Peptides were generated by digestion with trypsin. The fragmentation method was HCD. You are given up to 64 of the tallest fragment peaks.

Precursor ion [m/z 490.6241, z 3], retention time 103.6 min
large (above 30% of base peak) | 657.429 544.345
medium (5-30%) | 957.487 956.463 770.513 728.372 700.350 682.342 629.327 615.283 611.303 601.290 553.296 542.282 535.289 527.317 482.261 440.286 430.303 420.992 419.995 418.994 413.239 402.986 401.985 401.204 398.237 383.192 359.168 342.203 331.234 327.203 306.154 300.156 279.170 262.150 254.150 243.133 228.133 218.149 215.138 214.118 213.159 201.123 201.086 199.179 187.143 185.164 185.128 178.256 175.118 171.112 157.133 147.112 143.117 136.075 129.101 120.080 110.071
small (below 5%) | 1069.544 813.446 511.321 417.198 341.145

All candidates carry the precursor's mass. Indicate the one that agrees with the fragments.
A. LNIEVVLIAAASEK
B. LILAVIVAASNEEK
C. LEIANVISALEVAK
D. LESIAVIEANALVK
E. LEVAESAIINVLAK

Which one? E, LEVAESAIINVLAK. Series b and y, matched ions: 2 for A, 1 for B, 3 for C, 4 for D and 12 for E.

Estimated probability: 99%
Assignments: 129.101: y1-H2O, 143.117: internal VA-CO, 147.112: y1, 157.133: internal AI-CO, 171.112: internal VA, 185.128: internal AI, 185.164: internal VL-CO, 201.086: internal AE, 201.123: y2-NH3, 213.159: internal VL, 214.118: internal NV, 215.138: a2, 218.149: y2, 228.133: internal IN, 243.133: b2, 300.156: internal EVA, 327.203: internal INV, 331.234: y3, 342.203: b3, 398.237: internal NVLA, 401.204: internal ESAI, 413.239: b4, 430.303: y4, 440.286: internal IINV, 527.317: y5-NH3, 542.282: b5, 544.345: y5, 611.303: b6-H2O, 657.429: y6, 682.342: b7-H2O, 700.350: b7, 770.513: y7